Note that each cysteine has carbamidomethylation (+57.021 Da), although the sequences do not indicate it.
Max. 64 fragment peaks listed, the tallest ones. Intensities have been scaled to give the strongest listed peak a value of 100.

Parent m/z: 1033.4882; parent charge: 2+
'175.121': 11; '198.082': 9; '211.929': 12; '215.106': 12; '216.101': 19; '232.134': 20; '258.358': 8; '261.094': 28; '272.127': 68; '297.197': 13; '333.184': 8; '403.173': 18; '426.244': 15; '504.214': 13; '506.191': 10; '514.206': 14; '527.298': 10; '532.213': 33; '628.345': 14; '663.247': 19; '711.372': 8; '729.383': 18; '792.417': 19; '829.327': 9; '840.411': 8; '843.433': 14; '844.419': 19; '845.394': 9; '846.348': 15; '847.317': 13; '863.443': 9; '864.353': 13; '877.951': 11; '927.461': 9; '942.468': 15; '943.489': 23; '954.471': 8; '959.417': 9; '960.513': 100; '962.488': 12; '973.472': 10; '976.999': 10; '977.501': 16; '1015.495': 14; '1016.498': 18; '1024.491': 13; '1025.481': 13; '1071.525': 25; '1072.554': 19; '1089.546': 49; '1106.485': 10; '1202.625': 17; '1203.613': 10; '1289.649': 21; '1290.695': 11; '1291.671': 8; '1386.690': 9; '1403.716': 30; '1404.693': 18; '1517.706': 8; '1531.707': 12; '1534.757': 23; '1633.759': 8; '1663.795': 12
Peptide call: DGVMEMNSIEPAKETTTNV (prob. 0.99)
Share of listed intensity explained: 61%; Cleavages seen: 13 of 18; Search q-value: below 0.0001; Protein's organism: Homo sapiens
Explained peaks:
- 232.13: y2
- 333.18: y3
- 792.42: y7
- 863.44: y8
- 960.51: y9
- 1089.55: y10
- 1202.63: y11
- 1289.65: y12
- 1403.72: y13
- 1534.76: y14
- 1663.80: y15
- 272.13: b3
- 403.17: b4
- 532.21: b5
- 663.25: b6
- 1531.71: b14
- 215.11: y2-NH3
- 943.49: y9-NH3
- 1071.53: y10-H2O
- 1386.69: y13-NH3
- 1517.71: y14-NH3
- 514.21: b5-H2O
- 847.32: b8-NH3
- 959.42: b9-H2O
- 504.21: a5
- 1024.49: precursor-H2O^2
- 216.10: internal-TN
- 261.09: internal-ME
- 297.20: internal-PAK

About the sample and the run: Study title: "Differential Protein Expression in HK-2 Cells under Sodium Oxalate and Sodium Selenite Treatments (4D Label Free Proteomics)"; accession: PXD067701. Source species: Homo sapiens. Sample conditions: strain: HK-2; material: cells. The protein sample was treated with trypsin for digestion. The mass spectrometer used was Q Exactive, with HCD as the fragmentation method.